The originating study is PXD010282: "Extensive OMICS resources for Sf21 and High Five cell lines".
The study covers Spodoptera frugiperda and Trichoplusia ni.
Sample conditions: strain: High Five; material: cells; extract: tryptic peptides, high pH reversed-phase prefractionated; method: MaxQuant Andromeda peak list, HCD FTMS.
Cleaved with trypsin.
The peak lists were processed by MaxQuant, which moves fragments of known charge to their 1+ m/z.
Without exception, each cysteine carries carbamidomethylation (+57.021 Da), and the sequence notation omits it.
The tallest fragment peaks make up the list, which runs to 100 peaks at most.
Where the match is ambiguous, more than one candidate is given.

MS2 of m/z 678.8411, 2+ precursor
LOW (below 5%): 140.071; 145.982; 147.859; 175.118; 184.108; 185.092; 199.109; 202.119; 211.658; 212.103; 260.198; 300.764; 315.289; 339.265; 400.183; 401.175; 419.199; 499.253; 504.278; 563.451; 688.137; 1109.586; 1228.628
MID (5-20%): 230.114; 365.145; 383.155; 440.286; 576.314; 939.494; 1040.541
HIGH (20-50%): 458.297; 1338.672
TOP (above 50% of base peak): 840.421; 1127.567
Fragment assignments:
mz,ion
175.118,y1
576.314,y5
840.421,y7
939.494,y8
1040.541,y9
1127.567,y10
1228.628,y11
230.114,b2
212.103,b2-H2O
400.183,b4-H2O
401.175,b4-NH3
499.253,b5-H2O
202.119,a2
ID: QTSTVYTSNSIR [0.99]
Chemical formula: C56H93N17O22
Calculated mass: 1355.6681 Da
Mass error: -0.3 ppm
Matched intensity: 61%
Backbone bonds with an ion: 7 of 11
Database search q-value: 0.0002